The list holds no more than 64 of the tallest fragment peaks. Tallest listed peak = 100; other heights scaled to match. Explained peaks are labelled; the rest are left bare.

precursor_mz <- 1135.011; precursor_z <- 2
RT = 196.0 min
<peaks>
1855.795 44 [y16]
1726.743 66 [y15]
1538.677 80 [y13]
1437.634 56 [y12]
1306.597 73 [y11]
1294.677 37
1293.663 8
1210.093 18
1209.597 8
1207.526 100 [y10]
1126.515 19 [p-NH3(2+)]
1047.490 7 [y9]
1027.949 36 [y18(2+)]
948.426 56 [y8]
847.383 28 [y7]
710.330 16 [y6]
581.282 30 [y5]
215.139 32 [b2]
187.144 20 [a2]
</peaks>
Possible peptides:
1. TLAQEGMTMVC(+57.02)VTHEMGFAR: 99%
PTMs: carbamidomethylation on C11
Monoisotopic mass: 2268.0160 Da
Intensity explained: 90%
Cleavages seen: 12 of 19
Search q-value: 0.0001

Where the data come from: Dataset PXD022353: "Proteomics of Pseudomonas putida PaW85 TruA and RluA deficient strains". The sample analysed here came from Pseudomonas putida KT2440. The sample: strain: PaW85 (KT2440 isogenic); material: whole cells; genotype: rluA deletion; medium: M9 glucose + casamino acids; time: mid-log phase. Digestion protease: trypsin. Analysis was carried out on LTQ Orbitrap XL.